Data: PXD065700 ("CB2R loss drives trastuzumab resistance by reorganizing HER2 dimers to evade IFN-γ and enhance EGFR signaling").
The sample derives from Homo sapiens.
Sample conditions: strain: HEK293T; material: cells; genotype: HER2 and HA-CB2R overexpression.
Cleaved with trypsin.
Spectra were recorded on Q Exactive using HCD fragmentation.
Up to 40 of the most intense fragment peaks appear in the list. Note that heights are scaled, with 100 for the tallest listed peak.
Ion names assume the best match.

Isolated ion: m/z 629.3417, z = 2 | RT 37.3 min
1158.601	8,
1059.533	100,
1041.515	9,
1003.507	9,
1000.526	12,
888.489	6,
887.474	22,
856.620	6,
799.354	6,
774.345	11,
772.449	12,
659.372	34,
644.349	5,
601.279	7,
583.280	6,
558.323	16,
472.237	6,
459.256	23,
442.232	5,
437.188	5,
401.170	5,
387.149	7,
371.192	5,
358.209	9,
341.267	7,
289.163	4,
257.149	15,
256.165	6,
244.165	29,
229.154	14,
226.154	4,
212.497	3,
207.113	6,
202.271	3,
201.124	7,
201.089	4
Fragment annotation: [(244.165, "y2 +PK"), (358.209, "y3 +N"), (459.256, "y4 +T"), (558.323, "y5 +V"), (659.372, "y6 +T"), (772.449, "y7 +L"), (1059.533, "y10 +GDD"), (1158.601, "y11 +V"), (256.165, "b3 +VVG"), (371.192, "b4 +D"), (226.154, "y2-H2O"), (442.232, "y4-NH3"), (1041.515, "y10-H2O"), (201.124, "internal TV"), (387.149, "internal VGDD"), (401.170, "internal GDDL")]
Proposed peptide: VVGDDLTVTNPK (0.99)
Monoisotopic mass: 1256.6612 Da; Error: +6.1 ppm; Explained intensity: 64%; Backbone bonds with an ion: 10 of 11; Organism: Homo sapiens; Cleavage: one end was not made by the enzyme; Order not fixed by the main ion series: P11-K12